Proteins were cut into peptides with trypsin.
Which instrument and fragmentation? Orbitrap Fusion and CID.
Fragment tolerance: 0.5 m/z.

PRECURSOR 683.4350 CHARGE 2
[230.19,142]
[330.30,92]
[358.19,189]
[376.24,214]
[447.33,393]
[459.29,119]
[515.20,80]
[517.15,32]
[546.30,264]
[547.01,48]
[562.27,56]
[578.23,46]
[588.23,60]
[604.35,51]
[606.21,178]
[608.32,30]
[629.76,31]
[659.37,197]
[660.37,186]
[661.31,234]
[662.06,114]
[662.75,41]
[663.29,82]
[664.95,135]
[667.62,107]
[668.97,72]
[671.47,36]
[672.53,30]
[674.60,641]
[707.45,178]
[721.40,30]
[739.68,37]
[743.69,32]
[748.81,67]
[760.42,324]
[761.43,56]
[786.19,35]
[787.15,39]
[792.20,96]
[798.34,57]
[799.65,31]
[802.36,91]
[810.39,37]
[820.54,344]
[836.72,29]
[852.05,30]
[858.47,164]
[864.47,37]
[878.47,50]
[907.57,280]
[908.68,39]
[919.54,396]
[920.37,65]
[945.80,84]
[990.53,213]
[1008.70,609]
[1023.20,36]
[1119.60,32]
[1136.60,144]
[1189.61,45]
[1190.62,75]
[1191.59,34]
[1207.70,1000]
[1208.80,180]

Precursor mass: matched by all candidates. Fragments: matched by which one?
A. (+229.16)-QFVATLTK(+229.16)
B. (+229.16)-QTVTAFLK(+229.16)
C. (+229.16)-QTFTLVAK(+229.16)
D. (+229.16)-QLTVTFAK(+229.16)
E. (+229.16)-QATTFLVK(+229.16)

(C)

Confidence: secure
Fragment annotation:
330.30: a1 or y4(2+)
358.19: b1
376.24: y1
447.33: y2
459.29: b2
546.30: y3
578.23: a3
588.23: b3-H2O
606.21: b3
659.37: y4
674.60: precursor-H2O(2+)
707.45: b4
760.42: y5
761.43: y5 13C
802.36: b5-H2O
820.54: b5
907.57: y6
908.68: y6 13C
919.54: b6
920.37: b6 13C
990.53: b7
1008.70: y7